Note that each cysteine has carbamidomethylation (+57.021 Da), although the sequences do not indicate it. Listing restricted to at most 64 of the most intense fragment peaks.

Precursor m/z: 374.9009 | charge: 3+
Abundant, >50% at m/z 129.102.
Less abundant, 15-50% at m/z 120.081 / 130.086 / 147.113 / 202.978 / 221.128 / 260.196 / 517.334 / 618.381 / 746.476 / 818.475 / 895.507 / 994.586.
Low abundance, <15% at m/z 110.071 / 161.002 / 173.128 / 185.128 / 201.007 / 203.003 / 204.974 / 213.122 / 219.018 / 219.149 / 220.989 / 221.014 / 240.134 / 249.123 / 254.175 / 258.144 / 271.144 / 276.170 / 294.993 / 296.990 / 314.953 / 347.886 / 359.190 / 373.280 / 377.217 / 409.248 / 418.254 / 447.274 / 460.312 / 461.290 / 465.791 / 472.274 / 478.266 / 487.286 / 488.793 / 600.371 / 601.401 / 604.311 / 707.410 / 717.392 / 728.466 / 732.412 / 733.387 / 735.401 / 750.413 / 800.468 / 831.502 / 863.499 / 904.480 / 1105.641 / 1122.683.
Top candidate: KTFKTGSILK
Assignment confidence: secure, 99%
Alternative assignments: none
Monoisotopic mass: 1121.6808 Da; Precursor mass error: +0.0 ppm; Share of listed intensity explained: 57%; Cleavages seen: 9 of 9; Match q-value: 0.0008; Protein match: Transcription factor E4F1 (E4F1, Q66K89); Protein positions: 199-208; Precursor neutral mass: 1121.681 Da
Peak identities: 120.081 (immonium F), 129.102 (y1-H2O), 130.086 (y1-NH3), 147.113 (y1), 213.122 (b2-NH3), 240.134 (internal GSI-H2O), 258.144 (internal GSI), 260.196 (y2), 359.190 (internal TGSI), 373.280 (y3), 377.217 (b3), 447.274 (y8 2+), 460.312 (y4), 478.266 (internal TFKT), 488.793 (b9 2+), 517.334 (y5), 600.371 (y6-H2O), 618.381 (y6), 728.466 (y7-H2O), 733.387 (b7-NH3), 746.476 (y7), 750.413 (b7), 863.499 (b8), 994.586 (y9), 1122.683 (precursor)

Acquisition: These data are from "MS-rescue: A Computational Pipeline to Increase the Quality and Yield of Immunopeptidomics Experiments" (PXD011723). Species: Homo sapiens. Detergent lysis, W6/32 anti-HLA class I immunoprecipitation, acid elution, reversed-phase prefractionation pooled into two fractions (odd/even), nano-UPLC-MS/MS on Orbitrap Fusion Lumos, unspecific cleavage, label-free. The sample: strain: Jurkat; material: cells; health: T-cell acute lymphoblastic leukemia; treatment: lysis with Triton X-100; dose: 0.113% (w/v); detergent concentration: high relative to critical micelle concentration; extract: HLA class I immunoprecipitation (W6/32); fraction: pooled odd fractions. A protease was not used on the sample before the peptides were measured. MS used: Orbitrap Fusion Lumos.